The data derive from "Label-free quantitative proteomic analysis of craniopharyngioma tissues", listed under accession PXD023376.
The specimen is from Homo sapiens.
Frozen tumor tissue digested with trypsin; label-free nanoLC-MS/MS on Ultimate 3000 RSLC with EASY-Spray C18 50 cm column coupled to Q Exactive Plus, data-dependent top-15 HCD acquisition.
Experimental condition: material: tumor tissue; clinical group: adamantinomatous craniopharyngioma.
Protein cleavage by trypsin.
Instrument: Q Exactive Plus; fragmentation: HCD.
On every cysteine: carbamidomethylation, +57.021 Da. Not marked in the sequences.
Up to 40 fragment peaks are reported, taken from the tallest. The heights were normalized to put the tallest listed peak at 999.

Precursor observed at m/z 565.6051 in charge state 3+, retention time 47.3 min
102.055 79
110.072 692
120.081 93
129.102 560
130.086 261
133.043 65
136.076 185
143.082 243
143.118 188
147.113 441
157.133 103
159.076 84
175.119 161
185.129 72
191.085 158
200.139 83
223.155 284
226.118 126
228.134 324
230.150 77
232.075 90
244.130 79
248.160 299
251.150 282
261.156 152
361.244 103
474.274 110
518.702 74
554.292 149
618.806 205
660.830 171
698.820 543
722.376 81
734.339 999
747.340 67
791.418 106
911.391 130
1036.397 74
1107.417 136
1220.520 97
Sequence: GGIACECRPGFELTK
Assignment confidence: 99%
Calculated mass: 1693.7916 Da
Share of listed intensity explained: 53%
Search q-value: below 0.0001
Protein's organism: Homo sapiens
Precursor neutral mass: 1693.793 Da
Stretches of unproven order: G1-I3, E6-E12
Identified fragments:
102.055 79 imm(E)
110.072 692 unassigned
120.081 93 imm(F)
129.102 560 y1-H2O
130.086 261 y1-NH3
133.043 65 imm(C(cam))
136.076 185 unassigned
143.082 243 unassigned
143.118 188 unassigned
147.113 441 y1
157.133 103 internal-IA-CO
159.076 84 unassigned
175.119 161 unassigned
185.129 72 internal-IA
191.085 158 unassigned
200.139 83 a3
223.155 284 unassigned
226.118 126 unassigned
228.134 324 b3
230.150 77 y2-H2O
232.075 90 internal-AC
244.130 79 unassigned
248.160 299 y2
251.150 282 unassigned
261.156 152 unassigned
361.244 103 y3
474.274 110 unassigned
518.702 74 unassigned
554.292 149 unassigned
618.806 205 y10(2+)
660.830 171 unassigned
698.820 543 y11(2+)
722.376 81 unassigned
734.339 999 y12(2+)
747.340 67 unassigned
791.418 106 unassigned
911.391 130 unassigned
1036.397 74 unassigned
1107.417 136 unassigned
1220.520 97 unassigned